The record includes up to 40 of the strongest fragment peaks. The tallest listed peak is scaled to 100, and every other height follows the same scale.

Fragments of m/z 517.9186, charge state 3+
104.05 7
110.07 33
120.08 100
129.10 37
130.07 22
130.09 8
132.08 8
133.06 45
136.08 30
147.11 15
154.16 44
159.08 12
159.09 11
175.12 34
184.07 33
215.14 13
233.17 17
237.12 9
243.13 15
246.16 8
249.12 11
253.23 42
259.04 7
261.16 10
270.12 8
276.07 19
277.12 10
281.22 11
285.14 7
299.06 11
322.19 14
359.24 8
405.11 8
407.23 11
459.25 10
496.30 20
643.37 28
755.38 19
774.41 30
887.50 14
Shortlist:
* DC[Carbamidomethyl]LEFLMFHLAR, probability 99%
Intensity explained: 39% | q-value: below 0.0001 | Protein: Rho GTPase activator Rga (NCU07688, V5INV2) | Organism: Neurospora crassa | Observed mass: 1550.734 Da | Order not shown by the fragments: D1-C2, L3-F5
Peak labels: y_1 +R = 175.12; y_2 +A = 246.16; y_3 +L = 359.24; y_4 +H = 496.30; y_5 +F = 643.37; y_5^2 = 322.19; y_6 +M = 774.41; y_7 +L = 887.50; b_2 +DC[Carbamidomethyl] = 276.07; imm M = 104.05; imm H = 110.07; imm F = 120.08

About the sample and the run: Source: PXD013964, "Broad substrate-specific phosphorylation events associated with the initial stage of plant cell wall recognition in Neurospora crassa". Organism: Neurospora crassa. Enzyme: trypsin. Tandem mass spectra were obtained on Q Exactive.